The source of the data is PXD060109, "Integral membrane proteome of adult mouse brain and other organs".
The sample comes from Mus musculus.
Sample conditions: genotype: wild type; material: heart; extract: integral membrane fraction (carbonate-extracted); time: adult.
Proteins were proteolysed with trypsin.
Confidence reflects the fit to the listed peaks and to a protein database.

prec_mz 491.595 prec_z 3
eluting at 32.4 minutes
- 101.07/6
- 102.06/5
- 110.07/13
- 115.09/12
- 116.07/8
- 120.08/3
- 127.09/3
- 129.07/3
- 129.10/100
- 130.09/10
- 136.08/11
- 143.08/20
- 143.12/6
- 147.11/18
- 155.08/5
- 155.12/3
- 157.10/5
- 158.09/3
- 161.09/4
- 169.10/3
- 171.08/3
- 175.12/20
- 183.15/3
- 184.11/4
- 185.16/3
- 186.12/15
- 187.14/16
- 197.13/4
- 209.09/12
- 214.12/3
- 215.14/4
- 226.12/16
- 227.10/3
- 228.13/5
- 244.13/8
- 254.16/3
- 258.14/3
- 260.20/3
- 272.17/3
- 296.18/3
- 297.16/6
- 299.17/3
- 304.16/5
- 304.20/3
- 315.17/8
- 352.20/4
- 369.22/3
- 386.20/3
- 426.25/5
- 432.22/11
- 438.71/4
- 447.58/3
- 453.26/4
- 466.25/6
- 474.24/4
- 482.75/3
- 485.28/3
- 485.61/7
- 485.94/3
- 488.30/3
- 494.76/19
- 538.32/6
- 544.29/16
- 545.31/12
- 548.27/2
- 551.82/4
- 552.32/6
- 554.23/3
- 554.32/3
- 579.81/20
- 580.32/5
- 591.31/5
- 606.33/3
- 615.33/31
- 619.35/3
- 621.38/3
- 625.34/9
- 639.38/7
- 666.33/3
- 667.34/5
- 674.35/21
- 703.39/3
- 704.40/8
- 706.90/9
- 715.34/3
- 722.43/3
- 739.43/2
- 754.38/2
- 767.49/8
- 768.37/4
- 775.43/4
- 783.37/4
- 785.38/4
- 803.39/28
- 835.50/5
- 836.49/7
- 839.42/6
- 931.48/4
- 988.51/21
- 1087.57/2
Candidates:
#1 DKAAVGKEEIQER (confidence 99%)
Elemental formula: C61H105N19O23 | Theoretical neutral mass: 1471.7631 Da | Bond coverage: 11 of 12 | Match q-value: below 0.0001 | Taxon: Mus musculus | Precursor neutral mass: 1471.763 Da | Order not shown by the fragments: D1-K2
Explained peaks: y11²⁺ = 615.33, y6 = 803.39, y5 = 674.35, y8 = 988.51, y10²⁺ = 579.81, y1 = 175.12, y8²⁺ = 494.76, y9²⁺ = 544.29, b2-H2O = 226.12, y4 = 545.31, y3 = 432.22, b2 = 244.13, b3 = 315.17, immonium Q = 101.07, b3-H2O = 297.16, y7²⁺ = 466.25, internal AVG = 228.13, immonium E = 102.06, y2 = 304.16, y6-H2O = 785.38, y7 = 931.48, y1-NH3 = 158.09, internal AAVG = 299.17, b5 = 485.28, b2-NH3 = 227.10, b4 = 386.20, y11-H2O²⁺ = 606.33, y9 = 1087.57